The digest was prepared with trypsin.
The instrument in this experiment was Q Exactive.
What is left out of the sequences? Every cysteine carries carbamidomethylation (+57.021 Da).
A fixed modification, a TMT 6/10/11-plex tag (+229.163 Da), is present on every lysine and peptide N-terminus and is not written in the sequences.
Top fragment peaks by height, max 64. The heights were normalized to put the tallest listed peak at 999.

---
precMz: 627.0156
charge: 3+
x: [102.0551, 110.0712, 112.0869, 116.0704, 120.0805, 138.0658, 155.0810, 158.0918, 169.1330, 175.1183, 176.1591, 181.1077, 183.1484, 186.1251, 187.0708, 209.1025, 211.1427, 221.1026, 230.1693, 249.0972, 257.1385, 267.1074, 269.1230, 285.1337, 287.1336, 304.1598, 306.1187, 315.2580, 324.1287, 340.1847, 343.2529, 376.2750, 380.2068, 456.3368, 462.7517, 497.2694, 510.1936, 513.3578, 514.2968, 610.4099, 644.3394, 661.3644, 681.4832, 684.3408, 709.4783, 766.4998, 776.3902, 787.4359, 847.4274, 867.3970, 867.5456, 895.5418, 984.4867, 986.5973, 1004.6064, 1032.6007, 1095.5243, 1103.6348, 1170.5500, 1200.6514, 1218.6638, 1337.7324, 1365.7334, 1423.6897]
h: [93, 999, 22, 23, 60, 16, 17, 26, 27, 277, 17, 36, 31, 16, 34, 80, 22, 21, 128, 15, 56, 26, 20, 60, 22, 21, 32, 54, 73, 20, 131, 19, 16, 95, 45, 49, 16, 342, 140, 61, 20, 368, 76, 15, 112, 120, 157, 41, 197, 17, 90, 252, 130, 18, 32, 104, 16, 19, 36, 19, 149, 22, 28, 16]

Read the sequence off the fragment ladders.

The precursor ion at m/z 627.0156 carries charge 3+, so its neutral mass is 1878.025 Da.

Starting from water plus a proton (19.018), the y series reads from the C-terminus:
y1 175.1183: +156.1005 = R
y2 304.1598: +129.0415 = E
y4 514.2968: +210.1370 = a gap consistent with L/I + P
y5 661.3644: +147.0676 = F
y6 776.3902: +115.0258 = D
y7 847.4274: +71.0372 = A
y8 984.4867: +137.0593 = H
y ion 1170.5500: +186.0633 = a gap consistent with W, or A + D, or E + G
y ion 1423.6897: +253.1397 = a gap consistent with P + R
From the final y ion to the full peptide (MH+): 455.34 = tentatively L/I + L/I, after taking off the terminal +229.16

b ladder (N-terminus first), start = proton (1.007):
b1 343.2529: +342.2456 = L/I with the terminal +229.16
b2 456.3368: +113.0839 = L/I
b3 513.3578: +57.0210 = G
b4 610.4099: +97.0521 = P
b5 709.4783: +99.0684 = V
b6 766.4998: +57.0215 = G
b7 895.5418: +129.0420 = E
b8 1032.6007: +137.0589 = H
b9 1103.6348: +71.0341 = A
b10 1218.6638: +115.0290 = D
b11 1365.7334: +147.0696 = F

That gives LLGPVGEHADF[210.1370]ER; these steps do not settle the rest. Each L may be isoleucine.

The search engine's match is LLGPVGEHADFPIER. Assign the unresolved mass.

PI accounts for the 210.1370 gap (calc. 210.137).
The whole peptide comes to 1878.020 Da, against 1878.025 measured.

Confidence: secure
Peak labels:
m/z 110.0712: H immonium
m/z 661.3644: y5
m/z 513.3578: b3
m/z 175.1183: y1
m/z 895.5418: b7
m/z 847.4274: y7
m/z 776.3902: y6
m/z 1218.6638: b10
m/z 514.2968: y4
m/z 343.2529: b1
m/z 984.4867: y8
m/z 230.1693: cleaved tag
m/z 766.4998: b6
m/z 709.4783: b5
m/z 1032.6007: b8
m/z 456.3368: b2
m/z 102.0551: E immonium
m/z 867.5456: a7
m/z 209.1025: int(HA)
m/z 681.4832: a5
m/z 324.1287: int(GEH)
m/z 610.4099: b4
m/z 120.0805: F immonium
m/z 315.2580: a1
m/z 497.2694: y4-NH3
m/z 1170.5500: y10
m/z 181.1077: int(HA-CO)
m/z 187.0708: int(GE)
m/z 306.1187: int(GEH-H2O)
m/z 1004.6064: a8
m/z 183.1484: int(PI-CO)
m/z 1365.7334: b11
m/z 158.0918: y1-NH3
m/z 267.1074: int(EH)
m/z 211.1427: int(PI)
m/z 1337.7324: a11
m/z 112.0869: R-NH3 immonium
m/z 287.1336: y2-NH3
m/z 304.1598: y2
m/z 340.1847: int(PIE)
m/z 644.3394: y5-NH3
m/z 1200.6514: b10-H2O
m/z 1103.6348: b9
m/z 155.0810: int(GP)
m/z 1423.6897: y13
m/z 1095.5243: y9-H2O
m/z 249.0972: int(EH-H2O)